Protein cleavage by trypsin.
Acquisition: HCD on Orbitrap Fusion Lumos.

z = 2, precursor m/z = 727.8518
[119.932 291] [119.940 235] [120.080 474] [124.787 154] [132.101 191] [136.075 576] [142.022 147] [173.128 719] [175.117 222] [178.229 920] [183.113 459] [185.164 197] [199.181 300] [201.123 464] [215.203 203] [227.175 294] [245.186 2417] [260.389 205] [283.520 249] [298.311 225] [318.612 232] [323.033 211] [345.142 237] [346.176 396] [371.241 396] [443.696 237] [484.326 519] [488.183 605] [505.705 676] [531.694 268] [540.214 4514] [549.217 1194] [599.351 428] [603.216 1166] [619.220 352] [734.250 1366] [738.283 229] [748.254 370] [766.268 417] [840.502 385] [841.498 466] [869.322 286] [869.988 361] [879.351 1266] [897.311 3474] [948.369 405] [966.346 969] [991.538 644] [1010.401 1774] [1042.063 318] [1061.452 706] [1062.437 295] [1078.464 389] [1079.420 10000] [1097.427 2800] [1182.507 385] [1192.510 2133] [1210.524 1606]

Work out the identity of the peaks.
y1 +L	132.101
y2 +I	245.186
b5	619.220
b6 +D	734.250
b7 +Y	897.311
b8 +L	1010.401
b9 +S	1097.427
b10 +L	1210.524
y2-H2O	227.175
b9-H2O	1079.420
b10-H2O	1192.510
a7	869.322
int. LS-CO	173.128
int. LS-H2O	183.113
int. LS	201.123
int. PC[Carbamidomethyl]TE	488.183
int. PC[Carbamidomethyl]TEDY	766.268
Y immonium	136.075

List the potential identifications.
MPC[Carbamidomethyl]TEDYLSLIL
Estimated confidence: almost certain

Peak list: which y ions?
y1 and y2.

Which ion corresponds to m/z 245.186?
m/z 245.186 is identified as y2, representing the last 2 residues (IL), charge 1+.

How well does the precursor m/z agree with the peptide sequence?
+4.0 ppm, based on a calculated m/z of 727.8489.